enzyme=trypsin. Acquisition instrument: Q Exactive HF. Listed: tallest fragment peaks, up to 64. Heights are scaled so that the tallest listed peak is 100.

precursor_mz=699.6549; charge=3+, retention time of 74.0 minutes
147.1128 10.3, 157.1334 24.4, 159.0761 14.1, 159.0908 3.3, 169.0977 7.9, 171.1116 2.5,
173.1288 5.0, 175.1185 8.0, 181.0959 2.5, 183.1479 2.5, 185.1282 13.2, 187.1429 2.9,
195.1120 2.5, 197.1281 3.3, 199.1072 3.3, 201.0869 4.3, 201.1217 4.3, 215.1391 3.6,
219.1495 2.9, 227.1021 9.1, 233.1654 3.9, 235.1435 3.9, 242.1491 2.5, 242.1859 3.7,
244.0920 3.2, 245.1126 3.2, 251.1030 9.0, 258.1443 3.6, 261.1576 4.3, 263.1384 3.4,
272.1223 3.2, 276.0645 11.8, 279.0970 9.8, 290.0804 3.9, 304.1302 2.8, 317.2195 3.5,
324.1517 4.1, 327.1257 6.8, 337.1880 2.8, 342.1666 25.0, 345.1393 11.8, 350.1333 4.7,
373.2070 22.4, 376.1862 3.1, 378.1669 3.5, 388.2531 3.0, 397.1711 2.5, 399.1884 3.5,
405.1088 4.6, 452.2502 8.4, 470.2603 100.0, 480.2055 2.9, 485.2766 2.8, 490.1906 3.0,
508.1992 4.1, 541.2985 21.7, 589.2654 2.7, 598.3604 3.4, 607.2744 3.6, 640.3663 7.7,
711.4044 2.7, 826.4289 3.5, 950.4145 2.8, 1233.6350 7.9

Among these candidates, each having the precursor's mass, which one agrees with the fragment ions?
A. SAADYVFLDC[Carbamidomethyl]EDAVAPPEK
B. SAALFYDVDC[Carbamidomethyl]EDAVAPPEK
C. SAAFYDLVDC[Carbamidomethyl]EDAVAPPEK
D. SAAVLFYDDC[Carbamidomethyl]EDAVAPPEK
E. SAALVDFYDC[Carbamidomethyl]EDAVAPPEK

Candidate A.

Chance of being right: 99%
Ions assigned:
147.1128  y1
159.0761  b2
169.0977  AP internal
171.1116  AV internal
195.1120  PP internal
199.1072  PE-CO internal
227.1021  PE internal
233.1654  FL-CO internal
235.1435  YV-CO internal
242.1491  AVA internal
251.1030  DY-CO internal
258.1443  y2-H2O
261.1576  FL internal
263.1384  YV internal
276.0645  DC[Carbamidomethyl] internal
279.0970  DY internal
290.0804  C[Carbamidomethyl]E internal
327.1257  b4-H2O
345.1393  b4
350.1333  ADY internal
373.2070  y3
376.1862  FLD internal
378.1669  DYV internal
405.1088  DC[Carbamidomethyl]E internal
452.2502  y4-H2O
470.2603  y4
480.2055  a5
490.1906  b5-H2O
508.1992  b5
541.2985  y5
589.2654  b6-H2O
607.2744  b6
640.3663  y6
711.4044  y7
826.4289  y8